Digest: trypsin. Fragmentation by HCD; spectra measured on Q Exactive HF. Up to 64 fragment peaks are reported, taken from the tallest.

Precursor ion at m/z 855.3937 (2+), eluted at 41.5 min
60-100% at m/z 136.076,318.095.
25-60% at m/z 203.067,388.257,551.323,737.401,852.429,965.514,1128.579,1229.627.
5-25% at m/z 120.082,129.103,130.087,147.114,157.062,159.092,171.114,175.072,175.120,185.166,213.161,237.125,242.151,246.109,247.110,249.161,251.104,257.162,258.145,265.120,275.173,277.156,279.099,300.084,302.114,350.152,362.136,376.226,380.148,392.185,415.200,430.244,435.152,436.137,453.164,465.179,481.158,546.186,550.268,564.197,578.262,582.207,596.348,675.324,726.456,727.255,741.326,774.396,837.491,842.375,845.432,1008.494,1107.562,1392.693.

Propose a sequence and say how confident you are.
{"SDDYTYLDWYLQK": 0.99}

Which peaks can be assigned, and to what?
- 129.10: y1-H2O
- 130.09: y1-NH3
- 136.08: imm(Y)
- 147.11: y1
- 159.09: imm(W)
- 175.07: a2
- 203.07: b2
- 237.13: int. YT-CO
- 242.15: int. LQ
- 247.11: int. YT-H2O
- 249.16: int. YL-CO
- 251.10: int. DY-CO
- 257.16: y2-H2O
- 258.15: y2-NH3
- 265.12: int. YT
- 275.17: y2
- 277.16: int. YL
- 279.10: int. DY
- 300.08: b3-H2O
- 302.11: int. DW
- 318.10: b3
- 350.15: int. WY
- 362.14: int. DYT-H2O
- 380.15: int. DYT
- 388.26: y3
- 392.19: int. YLD
- 415.20: int. LDW
- 453.16: a4
- 465.18: int. DWY
- 481.16: b4
- 551.32: y4
- 564.20: b5-H2O
- 578.26: int. YLDW
- 582.21: b5
- 727.26: b6-H2O
- 737.40: y5
- 852.43: y6
- 965.51: y7
- 1128.58: y8
- 1229.63: y9
- 1392.69: y10

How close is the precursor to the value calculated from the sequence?
Calculation gives m/z 855.3883, hence an error of +6.3 ppm.